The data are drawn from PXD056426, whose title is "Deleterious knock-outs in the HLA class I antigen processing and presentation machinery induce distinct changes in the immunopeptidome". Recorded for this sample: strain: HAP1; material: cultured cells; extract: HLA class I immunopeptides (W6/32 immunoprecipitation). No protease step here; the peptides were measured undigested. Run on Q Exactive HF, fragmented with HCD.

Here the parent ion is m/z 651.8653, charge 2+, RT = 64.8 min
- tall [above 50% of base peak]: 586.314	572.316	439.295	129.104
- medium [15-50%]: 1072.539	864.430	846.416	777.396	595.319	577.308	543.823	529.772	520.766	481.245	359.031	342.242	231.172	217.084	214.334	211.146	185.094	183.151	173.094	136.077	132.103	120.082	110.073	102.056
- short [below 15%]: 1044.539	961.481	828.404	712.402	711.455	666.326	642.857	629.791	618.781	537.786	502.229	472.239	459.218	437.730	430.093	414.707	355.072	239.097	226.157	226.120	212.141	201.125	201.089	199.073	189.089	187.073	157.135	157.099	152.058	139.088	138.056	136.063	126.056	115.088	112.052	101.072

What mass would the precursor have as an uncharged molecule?
1301.716 Da, from (m/z − 1.00728) × 2.

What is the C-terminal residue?
Leucine or isoleucine, i.e. L/I.

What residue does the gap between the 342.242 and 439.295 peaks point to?
Observed 97.053, residue mass 97.053, matched to proline (P).

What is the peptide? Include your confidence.
SEERFKSPPIL [0.99]

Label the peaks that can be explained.
imm E (102.056), imm F (120.082), y1 (132.103), a2 (189.089), b2-18 (199.073), b2 (217.084), y3 (342.242), y4 (439.295), b8-18^2+ (472.239), b8^2+ (481.245), b4 (502.229), b9-18^2+ (520.766), b9^2+ (529.772), y9^2+ (543.823), b10-18^2+ (577.308), b10^2+ (586.314), p-18^2+ (642.857), b6 (777.396), b7-18 (846.416), b7 (864.430), b8 (961.481)

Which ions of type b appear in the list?
b2, b4, b6, b7, b8, b9 and b10.